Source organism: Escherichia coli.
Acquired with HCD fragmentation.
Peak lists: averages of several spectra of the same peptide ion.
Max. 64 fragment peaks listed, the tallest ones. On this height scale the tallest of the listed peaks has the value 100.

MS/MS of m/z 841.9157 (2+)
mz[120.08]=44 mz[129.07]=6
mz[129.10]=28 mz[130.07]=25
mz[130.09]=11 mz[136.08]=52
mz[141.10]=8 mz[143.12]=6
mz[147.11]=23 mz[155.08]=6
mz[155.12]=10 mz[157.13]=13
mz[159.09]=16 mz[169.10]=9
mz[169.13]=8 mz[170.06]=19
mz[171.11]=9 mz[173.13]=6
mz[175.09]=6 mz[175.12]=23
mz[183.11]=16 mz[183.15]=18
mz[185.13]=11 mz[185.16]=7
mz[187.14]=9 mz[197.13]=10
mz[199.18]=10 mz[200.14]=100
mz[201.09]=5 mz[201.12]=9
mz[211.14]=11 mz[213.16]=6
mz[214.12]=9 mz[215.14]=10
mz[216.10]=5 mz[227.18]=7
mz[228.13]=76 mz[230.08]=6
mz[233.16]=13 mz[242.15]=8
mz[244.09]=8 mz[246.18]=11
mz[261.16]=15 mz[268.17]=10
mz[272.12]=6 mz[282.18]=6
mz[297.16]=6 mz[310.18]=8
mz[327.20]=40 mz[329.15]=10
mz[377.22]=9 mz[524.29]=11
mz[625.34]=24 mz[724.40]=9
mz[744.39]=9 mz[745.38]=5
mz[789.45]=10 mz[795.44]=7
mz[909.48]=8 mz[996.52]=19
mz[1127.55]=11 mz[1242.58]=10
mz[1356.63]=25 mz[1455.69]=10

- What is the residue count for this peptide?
  Its length is 15 residues.

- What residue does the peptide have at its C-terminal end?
  Lysine, i.e. K.

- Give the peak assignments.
  a2 at 200.14, b2 at 228.13, imm F at 120.08, b3 at 327.20, y1-18 at 129.10, y12 at 1356.63, y5 at 625.34, y1 at 147.11, y9 at 996.52, internal VT-18 at 183.11, y4 at 524.29, y10 at 1127.55, y1-17 at 130.09, y2 at 246.18, y13 at 1455.69, y11 at 1242.58, internal VND at 329.15, y3 at 377.22, internal AV at 171.11, y6 at 724.40, internal VT at 201.12, internal VN at 214.12, y8 at 909.48, b3-17 at 310.18, y7 at 795.44, internal LV-28 at 185.16, internal ND at 230.08, internal VT-28 at 173.13, internal LV at 213.16, internal AV-28 at 143.12

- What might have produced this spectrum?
  NLVNDMSNAVTFMVK
Assignment confidence: confident